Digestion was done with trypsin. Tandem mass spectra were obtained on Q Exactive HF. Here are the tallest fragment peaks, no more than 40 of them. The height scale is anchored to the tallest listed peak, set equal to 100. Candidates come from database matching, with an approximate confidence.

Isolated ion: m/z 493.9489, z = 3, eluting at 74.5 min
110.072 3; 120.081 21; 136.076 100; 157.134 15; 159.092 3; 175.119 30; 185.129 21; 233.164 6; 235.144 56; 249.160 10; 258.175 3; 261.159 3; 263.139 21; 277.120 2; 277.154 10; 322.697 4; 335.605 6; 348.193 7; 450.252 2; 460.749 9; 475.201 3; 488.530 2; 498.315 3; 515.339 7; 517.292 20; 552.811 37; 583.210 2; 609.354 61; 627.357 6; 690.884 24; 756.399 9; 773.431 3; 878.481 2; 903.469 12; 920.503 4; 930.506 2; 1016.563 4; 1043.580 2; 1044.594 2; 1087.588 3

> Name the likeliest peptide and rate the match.
VYLALFEEAIRR [0.99]

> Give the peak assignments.
Imm-Y at 136.076, y10(2+) at 609.354, a2 at 235.144, y9(2+) at 552.811, y1 at 175.119, y11(2+) at 690.884, LA internal at 185.129, Imm-F at 120.081, b2 at 263.139, y8(2+) at 517.292, LA-28 internal at 157.134, y7-17 at 903.469, YL-28 internal at 249.160, YL internal at 277.154, y7(2+) at 460.749, y6-17 at 756.399, y4 at 515.339, YLA internal at 348.193, y5-17 at 627.357, LF-28 internal at 233.164, y5(2+) at 322.697, y8-17 at 1016.563, y7 at 920.503, LF internal at 261.159, y9-17 at 1087.588, y6 at 773.431, y4(2+) at 258.175, y4-17 at 498.315, FE internal at 277.120

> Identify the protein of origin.
Tyrosinase copper-binding domain-containing protein (DPMN_065057, A0A9D4HK03), residues 205 to 216; number of other genes with the same peptide: 5.

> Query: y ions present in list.
y1, y4, y5, y6, y7, y8, y9, y10 and y11.

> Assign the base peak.
The signal at m/z 136.076 corresponds to Imm-Y, namely the immonium ion of tyrosine.